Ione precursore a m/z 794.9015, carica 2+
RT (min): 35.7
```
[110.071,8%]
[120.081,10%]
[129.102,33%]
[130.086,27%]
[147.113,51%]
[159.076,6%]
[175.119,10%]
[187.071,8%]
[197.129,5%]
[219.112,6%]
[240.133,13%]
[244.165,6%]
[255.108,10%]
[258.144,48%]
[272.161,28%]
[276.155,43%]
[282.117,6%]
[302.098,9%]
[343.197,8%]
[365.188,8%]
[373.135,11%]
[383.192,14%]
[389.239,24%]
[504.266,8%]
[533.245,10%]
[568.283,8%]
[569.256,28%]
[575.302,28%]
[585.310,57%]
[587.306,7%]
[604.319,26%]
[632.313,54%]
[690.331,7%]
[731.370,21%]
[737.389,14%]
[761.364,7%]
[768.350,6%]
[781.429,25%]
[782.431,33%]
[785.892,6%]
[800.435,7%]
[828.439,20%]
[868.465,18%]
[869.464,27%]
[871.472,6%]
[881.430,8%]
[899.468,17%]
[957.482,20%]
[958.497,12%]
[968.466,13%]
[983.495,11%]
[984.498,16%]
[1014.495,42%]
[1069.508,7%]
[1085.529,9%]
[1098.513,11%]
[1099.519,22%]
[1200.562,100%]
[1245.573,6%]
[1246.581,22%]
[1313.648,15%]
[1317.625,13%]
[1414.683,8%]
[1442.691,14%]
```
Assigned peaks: 120.081 -> Imm-F, 129.102 -> y1-18, 130.086 -> y1-17, 147.113 -> y1, 159.076 -> internal-AD-28, 187.071 -> internal-AD, 197.129 -> internal-VP, 255.108 -> b2-17, 258.144 -> y2-18, 276.155 -> y2, 302.098 -> internal-DAD, 373.135 -> internal-ADAD, 383.192 -> internal-PVAD, 389.239 -> y3, 504.266 -> y4, 533.245 -> b4, 569.256 -> internal-PVADAD, 575.302 -> y5, 604.319 -> a5, 632.313 -> b5, 690.331 -> y6, 737.389 -> y13^2, 761.364 -> y7, 785.892 -> prec-18^2, 800.435 -> a7, 828.439 -> b7, 871.472 -> a8, 899.468 -> b8, 957.482 -> y9, 1014.495 -> b9, 1085.529 -> b10, 1200.562 -> b11, 1313.648 -> b12, 1442.691 -> b13
Best hit: DRFNVPVADADIEK
ID confidence: almost certain, 99%
Lower-ranked matches: none
Mods: none
Precursor error: -0.5 ppm
Intensity explained: 62%
Cleavages seen: 10 of 13
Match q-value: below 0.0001
Order not shown by the fragments: R2-N4, P6-V7

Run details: Proteins were proteolysed with trypsin. Fragmentation by HCD; spectra measured on Q Exactive.